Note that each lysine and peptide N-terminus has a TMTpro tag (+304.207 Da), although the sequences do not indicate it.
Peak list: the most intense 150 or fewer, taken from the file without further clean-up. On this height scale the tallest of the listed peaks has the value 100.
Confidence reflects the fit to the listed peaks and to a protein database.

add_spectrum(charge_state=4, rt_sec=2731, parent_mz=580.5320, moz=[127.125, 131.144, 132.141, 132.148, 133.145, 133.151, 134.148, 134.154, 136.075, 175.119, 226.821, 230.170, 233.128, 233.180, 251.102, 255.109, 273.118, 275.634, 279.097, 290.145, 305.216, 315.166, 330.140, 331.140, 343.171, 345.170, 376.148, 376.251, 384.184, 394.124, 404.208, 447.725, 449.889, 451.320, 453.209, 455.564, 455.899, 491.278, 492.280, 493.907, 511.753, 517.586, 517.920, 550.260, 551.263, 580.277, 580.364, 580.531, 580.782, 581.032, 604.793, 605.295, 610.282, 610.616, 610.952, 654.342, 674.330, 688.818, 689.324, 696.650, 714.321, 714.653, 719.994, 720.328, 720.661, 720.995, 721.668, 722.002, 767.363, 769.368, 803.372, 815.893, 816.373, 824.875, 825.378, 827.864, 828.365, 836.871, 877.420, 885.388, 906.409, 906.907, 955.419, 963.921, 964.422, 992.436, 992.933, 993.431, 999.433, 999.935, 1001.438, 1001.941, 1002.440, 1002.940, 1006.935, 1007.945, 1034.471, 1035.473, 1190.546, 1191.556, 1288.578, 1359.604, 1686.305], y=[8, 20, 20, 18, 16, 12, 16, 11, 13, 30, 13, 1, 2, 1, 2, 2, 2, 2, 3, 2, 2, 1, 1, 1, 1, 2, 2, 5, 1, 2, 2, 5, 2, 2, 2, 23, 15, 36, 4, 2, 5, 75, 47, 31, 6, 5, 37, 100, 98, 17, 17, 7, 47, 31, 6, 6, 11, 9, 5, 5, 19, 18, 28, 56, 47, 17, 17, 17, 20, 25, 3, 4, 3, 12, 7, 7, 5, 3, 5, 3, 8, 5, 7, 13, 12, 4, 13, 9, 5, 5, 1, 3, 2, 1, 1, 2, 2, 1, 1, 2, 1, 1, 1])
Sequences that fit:
#1 ADYDADRWQSTRPYDR [99%]
Chemical formula: C94[13C]7H148N28[15N]2O33; Theoretical neutral mass: 2318.1001 Da; Error: -0.5 ppm; Intensity explained: 69%; Bonds covered: 14 of 15; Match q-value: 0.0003; Observed mass: 2318.099 Da; Order taken from the database: T11-R12
Interpreted peaks: 580.531 is precursor++++ | 580.782 is precursor++++ iso1 | 517.586 is y12+++ | 610.282 is y14+++ | 517.920 is y12+++ iso1 | 491.278 is b2 | 550.260 is y4 | 610.616 is y14+++ iso1 | 175.119 is y1 | 769.368 is b4 | 455.564 is y10+++ | 131.144 is reporter ion | 132.141 is reporter ion | 767.363 is y12-NH3++ | 132.148 is reporter ion | 581.032 is precursor++++ iso2 | 604.793 is y9++ | 134.148 is reporter ion | 133.145 is reporter ion | 455.899 is y10+++ iso1 | 136.075 is Imm-Y | 963.921 is y15-NH3++ | 133.151 is reporter ion | 964.422 is y15-NH3++ iso1 | 824.875 is y13-NH3++ | 134.154 is reporter ion | 674.330 is y10-NH3++ | 906.409 is y14-NH3++ | 127.125 is reporter ion | 825.378 is y13-NH3++ iso1 | 605.295 is y9++ iso1 | 610.952 is y14+++ iso2 | 654.342 is b3 | 551.263 is y4 iso1 | 376.251 is b1 | 447.725 is y7++ | 511.753 is y8++ | 877.420 is y7-NH3 | 906.907 is y14-NH3++ iso1 | 492.280 is b2 iso1 | 279.097 is int DY | 275.634 is y4++ | 251.102 is int DY-CO | 376.148 is int PYD | 290.145 is y2 | 453.209 is y3 | 404.208 is y6++ | 345.170 is y5-NH3++ | 394.124 is int DYD | 493.907 is y11+++ | 1191.556 is y9-NH3 | 273.118 is y2-NH3 | 305.216 is whole tag | 343.171 is int ADR

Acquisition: The peptides come from proteins digested with trypsin. The instrument was Orbitrap Fusion Lumos.